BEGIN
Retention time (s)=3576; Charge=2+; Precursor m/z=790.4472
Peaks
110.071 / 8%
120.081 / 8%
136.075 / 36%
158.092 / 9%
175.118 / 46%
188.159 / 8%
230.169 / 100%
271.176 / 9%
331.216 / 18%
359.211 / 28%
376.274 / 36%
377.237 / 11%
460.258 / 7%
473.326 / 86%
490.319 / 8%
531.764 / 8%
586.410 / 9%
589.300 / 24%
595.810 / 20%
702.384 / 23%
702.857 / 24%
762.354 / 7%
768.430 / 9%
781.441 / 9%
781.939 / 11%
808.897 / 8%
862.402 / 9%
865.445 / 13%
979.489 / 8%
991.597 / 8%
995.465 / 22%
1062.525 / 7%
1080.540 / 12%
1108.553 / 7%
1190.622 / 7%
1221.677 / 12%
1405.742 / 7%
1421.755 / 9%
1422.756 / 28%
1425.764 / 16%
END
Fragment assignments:
175.12  y1 +R
991.60  y8
1221.68  y10 +TE
359.21  b1 +(tmt)-E
460.26  b2 +T
589.30  b3 +E
702.38  b4 +I
865.45  b5 +Y
979.49  b6 +N
1080.54  b7 +T
158.09  y1-NH3
271.18  y2-NH3
1062.53  b7-H2O
331.22  a1
781.44  parent-H2O^2+
781.94  parent-NH3^2+
136.08  Y immonium
230.17  tag ion
Proposed peptides:
1. (tmt)-ETEIYNTVLLR, probability 0.99
Elemental formula: C68[13C]4H119N16[15N]O22 | Theoretical neutral mass: 1578.8820 Da | Mass error: -1.4 ppm | Source protein: Activin receptor type-1-like (Acvrl1, Q61288) | Taxon: Mus musculus | Precursor neutral mass: 1578.880 Da | Stretches of unproven order: V8-L10

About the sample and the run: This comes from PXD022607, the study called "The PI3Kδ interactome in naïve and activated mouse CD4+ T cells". The biological source of the sample is Mus musculus. Proteins were proteolysed with trypsin. How were the spectra acquired? On Q Exactive Plus, using HCD.